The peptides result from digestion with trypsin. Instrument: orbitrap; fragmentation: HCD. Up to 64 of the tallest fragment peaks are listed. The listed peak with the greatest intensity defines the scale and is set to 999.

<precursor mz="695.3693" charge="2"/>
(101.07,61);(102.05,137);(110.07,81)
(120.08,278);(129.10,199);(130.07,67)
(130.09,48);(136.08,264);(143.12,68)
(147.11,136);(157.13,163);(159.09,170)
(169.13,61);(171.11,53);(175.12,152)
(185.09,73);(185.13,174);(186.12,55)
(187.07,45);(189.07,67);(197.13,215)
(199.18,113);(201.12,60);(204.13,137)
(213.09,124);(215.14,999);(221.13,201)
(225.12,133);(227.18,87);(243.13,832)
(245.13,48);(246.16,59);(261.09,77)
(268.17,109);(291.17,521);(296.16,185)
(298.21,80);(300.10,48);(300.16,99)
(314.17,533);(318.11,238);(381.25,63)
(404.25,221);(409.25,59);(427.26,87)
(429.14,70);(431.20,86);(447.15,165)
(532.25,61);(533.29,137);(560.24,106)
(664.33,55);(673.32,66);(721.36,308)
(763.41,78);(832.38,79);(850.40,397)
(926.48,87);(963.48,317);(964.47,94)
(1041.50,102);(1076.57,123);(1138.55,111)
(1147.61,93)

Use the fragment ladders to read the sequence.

The precursor has m/z 695.3693 and charge 2+, which gives a neutral mass of 1388.724 Da.

y series | from C-terminus | start H2O + H+ (19.018):
y1 147.11: +128.09 = K
y2 204.13: +57.02 = G
y3 291.17: +87.04 = S
y4 404.25: +113.08 = L/I
y5 533.29: +129.04 = E
y6 664.33: +131.04 = M
y7 721.36: +57.03 = G
y8 850.40: +129.04 = E
y9 963.48: +113.08 = L/I
y10 1076.57: +113.09 = L/I
y11 1147.61: +71.04 = A
Difference between MH+ and the last y ion: 242.12 = maybe E + L/I, or K + N, or N + Q; order not shown

b ions in order from the N-terminus, measured from a proton (1.007):
b2 243.13: +242.12 = maybe E + L/I, or K + N; order not shown
b3 314.17: +71.04 = A
b4 427.26: +113.09 = L/I

Sequence with mass gaps: [242.12]ALLEGMELSGK. L is written for L/I.

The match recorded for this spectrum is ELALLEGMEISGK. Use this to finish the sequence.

EL accounts for the 242.12 gap (calc. 242.127).
The whole peptide comes to 1388.722 Da, against 1388.724 measured.

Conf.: 99%
Peak annotations:
102.05 → a1
129.10 → y1-18
130.09 → y1-17
147.11 → y1
157.13 → int(LA-28)
185.13 → int(LA)
186.12 → y2-18
187.07 → int(EG)
189.07 → int(GM)
199.18 → int(LL-28)
201.12 → int(IS)
204.13 → y2
215.14 → a2
225.12 → b2-18
227.18 → int(LL)
243.13 → b2
261.09 → int(ME)
291.17 → y3
296.16 → b3-18
298.21 → int(LAL)
300.10 → int(EGM-18)
300.16 → int(LEG)
314.17 → b3
318.11 → int(EGM)
404.25 → y4
409.25 → b4-18
427.26 → b4
431.20 → int(LEGM)
447.15 → int(EGME)
533.29 → y5
664.33 → y6
721.36 → y7
832.38 → y8-18
850.40 → y8
963.48 → y9
1076.57 → y10
1147.61 → y11